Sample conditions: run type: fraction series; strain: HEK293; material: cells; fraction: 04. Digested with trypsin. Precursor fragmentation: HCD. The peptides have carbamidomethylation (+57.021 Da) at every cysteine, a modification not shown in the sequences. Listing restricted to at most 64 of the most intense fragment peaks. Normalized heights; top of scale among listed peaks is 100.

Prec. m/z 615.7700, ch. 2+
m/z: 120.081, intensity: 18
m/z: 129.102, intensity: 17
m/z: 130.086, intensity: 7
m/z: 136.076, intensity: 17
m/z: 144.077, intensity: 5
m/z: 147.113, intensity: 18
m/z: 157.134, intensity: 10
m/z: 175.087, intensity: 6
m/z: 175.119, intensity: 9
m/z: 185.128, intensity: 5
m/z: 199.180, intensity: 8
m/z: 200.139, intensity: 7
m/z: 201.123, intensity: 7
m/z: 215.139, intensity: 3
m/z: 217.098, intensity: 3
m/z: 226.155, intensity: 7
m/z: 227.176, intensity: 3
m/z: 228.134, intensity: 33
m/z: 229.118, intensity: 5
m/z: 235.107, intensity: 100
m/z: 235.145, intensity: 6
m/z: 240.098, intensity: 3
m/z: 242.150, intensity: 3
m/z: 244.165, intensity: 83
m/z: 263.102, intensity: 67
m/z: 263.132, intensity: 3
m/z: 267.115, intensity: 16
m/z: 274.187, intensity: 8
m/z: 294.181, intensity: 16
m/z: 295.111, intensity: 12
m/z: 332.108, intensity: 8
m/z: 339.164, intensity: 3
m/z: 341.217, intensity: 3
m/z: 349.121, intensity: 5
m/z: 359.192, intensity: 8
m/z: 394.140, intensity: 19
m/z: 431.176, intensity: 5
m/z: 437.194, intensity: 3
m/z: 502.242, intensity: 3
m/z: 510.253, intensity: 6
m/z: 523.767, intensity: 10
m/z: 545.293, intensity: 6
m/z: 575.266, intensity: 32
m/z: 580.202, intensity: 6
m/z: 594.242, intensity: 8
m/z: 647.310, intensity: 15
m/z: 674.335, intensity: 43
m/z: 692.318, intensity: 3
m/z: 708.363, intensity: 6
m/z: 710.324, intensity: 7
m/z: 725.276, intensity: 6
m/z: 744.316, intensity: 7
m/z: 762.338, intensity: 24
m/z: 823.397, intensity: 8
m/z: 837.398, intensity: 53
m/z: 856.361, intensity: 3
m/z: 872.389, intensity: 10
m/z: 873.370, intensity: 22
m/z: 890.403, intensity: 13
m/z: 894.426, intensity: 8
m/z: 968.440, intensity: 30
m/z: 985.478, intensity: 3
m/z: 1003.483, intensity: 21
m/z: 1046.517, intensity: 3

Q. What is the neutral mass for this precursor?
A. Multiplying (m/z − 1.00728) by 2 gives a neutral mass of 1229.525 Da.

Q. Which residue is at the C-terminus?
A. K = lysine.

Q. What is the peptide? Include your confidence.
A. DFMYVSQ(+0.98)DPK (confidence 99%)

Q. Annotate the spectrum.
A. 120.081 F immonium | 129.102 y1-H2O | 130.086 y1-NH3 | 136.076 Y immonium | 147.113 y1 | 226.155 y2-H2O | 235.107 a2 | 244.165 y2 | 263.102 b2 | 267.115 MY-CO internal | 295.111 MY internal | 332.108 SQ(+0.98)D internal | 359.192 y3 | 394.140 b3 | 431.176 VSQ(+0.98)D internal | 575.266 y5 | 674.335 y6 | 837.398 y7 | 968.440 y8

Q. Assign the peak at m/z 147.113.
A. The ion y1 accounts for m/z 147.113: the last residue (K), charge 1+.

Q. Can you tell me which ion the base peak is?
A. It is a2 at m/z 235.107: the first 2 residues (DF), charge 1+, minus CO.